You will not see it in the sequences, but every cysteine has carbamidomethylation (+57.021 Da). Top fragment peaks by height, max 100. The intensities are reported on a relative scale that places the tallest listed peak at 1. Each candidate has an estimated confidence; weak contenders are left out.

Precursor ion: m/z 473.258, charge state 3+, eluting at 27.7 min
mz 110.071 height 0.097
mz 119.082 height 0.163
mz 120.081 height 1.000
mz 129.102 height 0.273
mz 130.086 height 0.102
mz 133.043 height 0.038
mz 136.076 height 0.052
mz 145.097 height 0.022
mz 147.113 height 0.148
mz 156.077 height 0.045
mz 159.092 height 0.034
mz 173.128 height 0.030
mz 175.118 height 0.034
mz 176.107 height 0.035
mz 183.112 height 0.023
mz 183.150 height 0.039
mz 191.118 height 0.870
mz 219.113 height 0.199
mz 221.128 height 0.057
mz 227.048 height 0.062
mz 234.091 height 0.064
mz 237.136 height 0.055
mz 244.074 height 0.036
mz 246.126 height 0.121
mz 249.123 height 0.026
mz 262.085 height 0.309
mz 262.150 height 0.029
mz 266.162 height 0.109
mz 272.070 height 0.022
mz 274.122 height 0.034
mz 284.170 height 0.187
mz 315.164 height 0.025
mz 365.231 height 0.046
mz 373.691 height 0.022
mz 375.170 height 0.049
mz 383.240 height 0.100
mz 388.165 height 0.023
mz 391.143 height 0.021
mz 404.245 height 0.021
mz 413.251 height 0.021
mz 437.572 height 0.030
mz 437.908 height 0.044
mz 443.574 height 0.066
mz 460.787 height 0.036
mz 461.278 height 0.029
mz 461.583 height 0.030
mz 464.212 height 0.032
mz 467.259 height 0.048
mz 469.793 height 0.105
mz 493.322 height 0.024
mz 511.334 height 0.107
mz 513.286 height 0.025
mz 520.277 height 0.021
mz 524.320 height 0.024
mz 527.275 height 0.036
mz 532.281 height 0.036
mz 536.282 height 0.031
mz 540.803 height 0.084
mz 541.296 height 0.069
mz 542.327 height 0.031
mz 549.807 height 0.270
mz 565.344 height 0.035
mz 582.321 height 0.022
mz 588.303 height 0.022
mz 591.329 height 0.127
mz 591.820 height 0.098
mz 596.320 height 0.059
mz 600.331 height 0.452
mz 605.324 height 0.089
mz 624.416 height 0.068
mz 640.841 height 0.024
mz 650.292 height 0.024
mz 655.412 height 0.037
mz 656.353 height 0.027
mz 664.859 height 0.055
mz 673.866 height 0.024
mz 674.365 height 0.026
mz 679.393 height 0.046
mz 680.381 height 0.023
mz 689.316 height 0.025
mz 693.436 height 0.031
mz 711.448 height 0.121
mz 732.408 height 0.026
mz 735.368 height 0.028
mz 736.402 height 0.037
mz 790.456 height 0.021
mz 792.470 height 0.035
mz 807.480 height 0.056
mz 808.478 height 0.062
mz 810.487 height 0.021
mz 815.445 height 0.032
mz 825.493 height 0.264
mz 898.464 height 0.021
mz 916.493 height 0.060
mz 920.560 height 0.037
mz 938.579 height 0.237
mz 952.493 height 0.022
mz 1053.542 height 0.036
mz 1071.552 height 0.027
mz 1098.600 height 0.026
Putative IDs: {"AFTCLNSLKVHK": "99%"}
Mods: only the fixed ones
Intensity explained: 77%
Bonds covered: 11 of 11
Order not fixed by the main ion series: none
Matched peaks: 120.081 is imm F | 191.118 is a2 | 600.331 is y10++ | 262.085 is int. TC | 129.102 is y1-H2O | 549.807 is y9++ | 825.493 is y7 | 938.579 is y8 | 219.113 is b2 | 284.170 is y2 | 147.113 is y1 | 591.329 is y10-H2O++ | 246.126 is int. CL-CO | 711.448 is y6 | 266.162 is y2-H2O | 511.334 is y4 | 469.793 is y8++ | 130.086 is y1-NH3 | 383.240 is y3 | 591.820 is y10-NH3++ | 110.071 is imm H | 540.803 is y9-H2O++ | 541.296 is y9-NH3++ | 624.416 is y5 | 234.091 is int. TC-CO | 221.128 is int. FT-CO | 807.480 is y7-H2O | 237.136 is int. VH | 664.859 is y11-H2O++ | 375.170 is int. TCL | 467.259 is precursor-H2O+++ | 365.231 is y3-H2O | 133.043 is imm C(cam) | 920.560 is y8-H2O | 460.787 is y8-H2O++ | 244.074 is int. TC-H2O | 274.122 is int. CL | 693.436 is y6-H2O | 461.278 is y8-NH3++ | 1098.600 is y9 | 674.365 is y11++ iso1 | 249.123 is int. FT | 315.164 is int. LNS | 673.866 is y11++ | 493.322 is y4-H2O | 388.165 is int. CLN | 404.245 is y7-H2O++ | 413.251 is y7++

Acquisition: Conditions of this sample: run type: standard. Fragmentation technique: HCD. These are synthetic peptides, not a digest.